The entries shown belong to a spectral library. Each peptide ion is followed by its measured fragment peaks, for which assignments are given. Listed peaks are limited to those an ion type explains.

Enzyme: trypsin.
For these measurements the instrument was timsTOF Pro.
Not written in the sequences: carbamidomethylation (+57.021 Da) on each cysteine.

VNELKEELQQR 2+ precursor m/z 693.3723
(343.161 : 3) (b3)|(431.237 : 2) (y3)|(522.294 : 1) (y8^2+)|(673.359 : 3) (y5)|(684.860 : 1) (parent-NH3^2+)|(713.385 : 1) (b6)|(802.404 : 8) (y6)|(930.499 : 6) (y7)|(1043.587 : 3) (y8)|(1154.611 : 1) (y9-H2O)
(1286.671 : 4) (y10)|(1385.738 : 100) (parent)
Match confidence: 99%

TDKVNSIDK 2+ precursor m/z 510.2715
(244.132 : 6) (y2-H2O)|(262.139 : 7) (y2)|(343.196 : 3) (internal DKV)|(345.174 : 3) (b3)|(444.246 : 11) (b4)|(459.753 : 6) (y8^2+)|(501.265 : 15) (parent-H2O^2+)|(576.294 : 29) (y5)|(645.324 : 3) (b6)|(675.366 : 15) (y6)
(740.395 : 9) (b7-H2O)|(803.461 : 24) (y7)|(873.437 : 14) (b8)|(918.483 : 5) (y8)|(1019.538 : 100) (parent)
Match confidence: 99%